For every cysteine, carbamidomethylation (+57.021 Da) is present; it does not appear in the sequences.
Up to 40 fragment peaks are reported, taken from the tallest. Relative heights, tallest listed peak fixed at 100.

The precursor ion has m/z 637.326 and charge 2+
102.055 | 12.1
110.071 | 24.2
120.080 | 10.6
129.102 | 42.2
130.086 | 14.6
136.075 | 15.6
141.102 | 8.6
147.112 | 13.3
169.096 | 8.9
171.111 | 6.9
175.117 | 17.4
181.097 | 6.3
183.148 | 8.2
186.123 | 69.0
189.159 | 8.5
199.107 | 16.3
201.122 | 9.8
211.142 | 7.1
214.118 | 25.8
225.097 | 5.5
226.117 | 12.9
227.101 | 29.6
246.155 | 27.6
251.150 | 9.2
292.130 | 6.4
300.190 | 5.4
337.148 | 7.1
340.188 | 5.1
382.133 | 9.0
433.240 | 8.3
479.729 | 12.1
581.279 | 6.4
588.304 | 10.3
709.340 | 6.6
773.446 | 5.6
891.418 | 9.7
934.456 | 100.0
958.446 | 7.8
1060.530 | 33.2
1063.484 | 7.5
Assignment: IPEPQFEGQTK (confidence 99%)
Elemental formula: C57H88N14O19 | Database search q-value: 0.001 | Observed mass: 1272.637 Da | Residues whose order the peaks leave open: I1-P2, P4-Q5, F6-E7, G8-T10
Assigned peaks:
m/z 147.112: y1
m/z 433.240: y4
m/z 709.340: y6
m/z 934.456: y8
m/z 1063.484: y9
m/z 211.142: b2
m/z 340.188: b3
m/z 129.102: y1-H2O
m/z 130.086: y1-NH3
m/z 183.148: a2
m/z 102.055: immonium E
m/z 120.080: immonium F

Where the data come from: The proteins were cleaved with trypsin. Instrument used: Q Exactive. Charge deconvolution was applied to those fragments whose charge was readable.